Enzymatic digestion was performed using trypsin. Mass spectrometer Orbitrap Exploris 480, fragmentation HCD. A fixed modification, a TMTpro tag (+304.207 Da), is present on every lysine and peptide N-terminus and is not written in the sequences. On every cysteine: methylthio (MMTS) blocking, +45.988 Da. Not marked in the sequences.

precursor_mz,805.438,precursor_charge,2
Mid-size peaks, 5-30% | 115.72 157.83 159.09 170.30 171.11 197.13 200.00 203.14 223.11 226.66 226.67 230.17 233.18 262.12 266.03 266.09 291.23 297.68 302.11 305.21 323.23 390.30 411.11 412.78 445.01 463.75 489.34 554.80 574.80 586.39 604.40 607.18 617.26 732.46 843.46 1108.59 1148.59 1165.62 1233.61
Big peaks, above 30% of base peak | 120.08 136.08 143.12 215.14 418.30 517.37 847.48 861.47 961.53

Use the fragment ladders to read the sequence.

Precursor: m/z 805.438; charge: 2+; neutral mass: 1608.861 Da.

b series (read from the N-terminus; start 1.007, a proton):
b1 418.30: +417.29 = L/I with the terminal +304.21
b2 517.37: +99.07 = V
b3 604.40: +87.03 = S
b4 732.46: +128.06 = Q
b5 847.48: +115.02 = D
b6 961.53: +114.05 = N
b7 1108.59: +147.06 = F
b8 1165.62: +57.03 = G
Gap between the last b ion and the whole peptide (MH+, less water): 426.24 = an open gap

The steps fix LVSQDNFG[426.24], where a mass stands for residues that they leave open. L is written for L/I.

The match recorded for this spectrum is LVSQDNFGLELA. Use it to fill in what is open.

426.24 Da is LELA, whose residues add up to 426.248.
Calculated mass 1608.868 Da; observed 1608.861 Da.

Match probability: 0.99
Interpreted peaks:
* 203.14 = y2
* 418.30 = b1
* 517.37 = b2
* 604.40 = b3
* 732.46 = b4
* 847.48 = b5
* 961.53 = b6
* 1108.59 = b7
* 1165.62 = b8
* 586.39 = b3-H2O
* 1148.59 = b8-NH3
* 390.30 = a1
* 143.12 = int. GL-CO
* 171.11 = int. GL
* 262.12 = int. NF
* 120.08 = imm(F)
* 305.21 = intact tag